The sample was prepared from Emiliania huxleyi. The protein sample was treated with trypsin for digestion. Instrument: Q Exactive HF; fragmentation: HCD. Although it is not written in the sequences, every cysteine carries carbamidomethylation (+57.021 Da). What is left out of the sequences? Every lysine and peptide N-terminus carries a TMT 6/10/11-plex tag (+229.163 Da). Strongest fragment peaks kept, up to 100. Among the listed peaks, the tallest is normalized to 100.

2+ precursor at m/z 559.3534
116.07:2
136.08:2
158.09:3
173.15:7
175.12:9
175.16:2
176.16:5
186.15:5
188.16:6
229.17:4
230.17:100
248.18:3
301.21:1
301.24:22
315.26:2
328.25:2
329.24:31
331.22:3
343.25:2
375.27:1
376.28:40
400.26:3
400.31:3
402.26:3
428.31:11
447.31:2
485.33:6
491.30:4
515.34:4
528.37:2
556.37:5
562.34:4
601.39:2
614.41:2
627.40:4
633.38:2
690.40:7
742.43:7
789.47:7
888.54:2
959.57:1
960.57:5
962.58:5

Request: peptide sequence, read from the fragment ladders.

The precursor has m/z 559.3534 and charge 2+, which gives a neutral mass of 1116.692 Da.

For the y series, read from the C-terminus and start from water plus a proton (19.018):
y1 376.28: +357.26 = K(+229.16)
y2 491.30: +115.02 = D
y3 562.34: +71.04 = A
y4 633.38: +71.04 = A
y5 690.40: +57.02 = G
y6 789.47: +99.07 = V
Step from the final y ion to the whole peptide (MH+): 328.23 = V with the terminal +229.16

b ions in order from the N-terminus, measured from a proton (1.007):
b1 329.24: +328.23 = V with the terminal +229.16
b2 428.31: +99.07 = V
b3 485.33: +57.02 = G
b4 556.37: +71.04 = A
b5 627.40: +71.03 = A
b6 742.43: +115.03 = D
MH+ less water exceeds the last b ion by 357.26, corresponding to K(+229.16)

Peptide matched to the spectrum: VVGAADK, computed mass 1116.691 Da.

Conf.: high
Marked peaks:
230.17,whole tag
301.24,a(1)+
329.24,b(1)+
376.28,y(1)+
400.31,a(2)+
428.31,b(2)+
485.33,b(3)+
491.30,y(2)+
528.37,a(4)+
556.37,b(4)+
562.34,y(3)+
627.40,b(5)+
633.38,y(4)+
690.40,y(5)+
742.43,b(6)+
789.47,y(6)+